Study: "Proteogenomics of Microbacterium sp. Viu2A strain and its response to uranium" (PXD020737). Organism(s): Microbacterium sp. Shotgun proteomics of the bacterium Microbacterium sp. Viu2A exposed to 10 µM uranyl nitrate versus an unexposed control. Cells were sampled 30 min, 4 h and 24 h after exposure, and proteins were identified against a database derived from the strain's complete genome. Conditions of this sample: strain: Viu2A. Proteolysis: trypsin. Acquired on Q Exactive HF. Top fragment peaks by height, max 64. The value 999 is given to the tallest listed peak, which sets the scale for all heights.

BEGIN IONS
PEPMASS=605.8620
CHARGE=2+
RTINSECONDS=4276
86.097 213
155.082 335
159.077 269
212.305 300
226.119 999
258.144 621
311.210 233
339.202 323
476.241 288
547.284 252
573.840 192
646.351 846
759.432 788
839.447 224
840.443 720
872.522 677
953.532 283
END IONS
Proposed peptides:
1) GPALLIVAGAGSGK (0.99)
Modifications: none
Elemental formula: C54H95N15O16
Theoretical neutral mass: 1209.7081 Da
Backbone bonds with an ion: 7 of 13
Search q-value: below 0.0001
Observed mass: 1209.709 Da
Order taken from the database: G1-P2, G9-K14
Peaks accounted for:
86.097 → imm(L/I)
155.082 → b(2)
226.119 → b(3)
311.210 → a(4)
339.202 → b(4)
476.241 → y(6)
547.284 → y(7)
646.351 → y(8)
759.432 → y(9)
872.522 → y(10)